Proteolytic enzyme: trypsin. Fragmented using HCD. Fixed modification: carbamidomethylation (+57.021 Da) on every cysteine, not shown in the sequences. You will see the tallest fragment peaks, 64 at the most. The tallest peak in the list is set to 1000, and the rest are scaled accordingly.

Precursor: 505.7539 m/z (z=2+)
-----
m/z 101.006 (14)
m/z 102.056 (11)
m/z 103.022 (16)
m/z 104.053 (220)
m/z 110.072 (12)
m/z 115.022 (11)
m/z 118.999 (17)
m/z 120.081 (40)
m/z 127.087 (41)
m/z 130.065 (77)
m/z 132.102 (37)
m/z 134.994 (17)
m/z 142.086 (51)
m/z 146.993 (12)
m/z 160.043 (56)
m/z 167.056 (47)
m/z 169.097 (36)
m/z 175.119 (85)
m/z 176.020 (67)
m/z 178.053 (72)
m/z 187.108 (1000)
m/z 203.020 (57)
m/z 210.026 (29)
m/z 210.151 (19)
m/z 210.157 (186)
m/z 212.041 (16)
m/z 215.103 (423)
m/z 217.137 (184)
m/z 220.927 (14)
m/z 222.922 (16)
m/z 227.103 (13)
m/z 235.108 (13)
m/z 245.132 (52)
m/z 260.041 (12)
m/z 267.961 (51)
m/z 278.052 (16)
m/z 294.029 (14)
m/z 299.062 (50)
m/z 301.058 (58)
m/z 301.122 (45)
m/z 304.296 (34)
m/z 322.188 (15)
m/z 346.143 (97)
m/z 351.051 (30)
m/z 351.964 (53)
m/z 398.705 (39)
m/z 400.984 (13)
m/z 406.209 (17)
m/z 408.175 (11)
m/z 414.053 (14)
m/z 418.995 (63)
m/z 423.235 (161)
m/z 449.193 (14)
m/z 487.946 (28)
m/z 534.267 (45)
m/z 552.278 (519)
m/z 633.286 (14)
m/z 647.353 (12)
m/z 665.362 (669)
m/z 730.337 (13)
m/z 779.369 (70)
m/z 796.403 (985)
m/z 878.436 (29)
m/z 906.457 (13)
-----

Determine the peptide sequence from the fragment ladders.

The precursor sits at m/z 505.7539 with charge 2+, so the neutral mass is 1009.493 Da.

y ladder from the C-terminus, baseline water + proton = 19.018:
y1 175.119: +156.101 = R
y2 322.188: +147.069 = F
y3 423.235: +101.047 = T
y4 552.278: +129.043 = E
y5 665.362: +113.084 = L/I
y6 796.403: +131.041 = M
From the final y ion to the whole peptide (MH+): 214.10 = a gap that fits D + V (order open)

In the b series, reading runs from the N-terminus and begins at a proton (1.007):
b2 215.103: +214.096 = a gap that fits D + V (order open)
b3 346.143: +131.040 = M

Partial sequence: <gap 214.096>MLETFR. L is written for L/I.

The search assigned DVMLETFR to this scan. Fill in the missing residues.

Gap 214.096 -> DV (214.095)
The peptide's calculated mass is 1009.490 Da.

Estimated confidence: secure
Ion assignments: y1 +R (175.119); y2 +F (322.188); y3 +T (423.235); y4 +E (552.278); y5 +L (665.362); y6 +M (796.403); y6^2+ (398.705); b2 +DV (215.103); b3 +M (346.143); y3-NH3 (406.209); y4-H2O (534.267); y5-H2O (647.353); y6-NH3 (779.369); a2 (187.108); int ML-CO (217.137); int ML (245.132); imm E (102.056); imm M (104.053); imm F (120.081)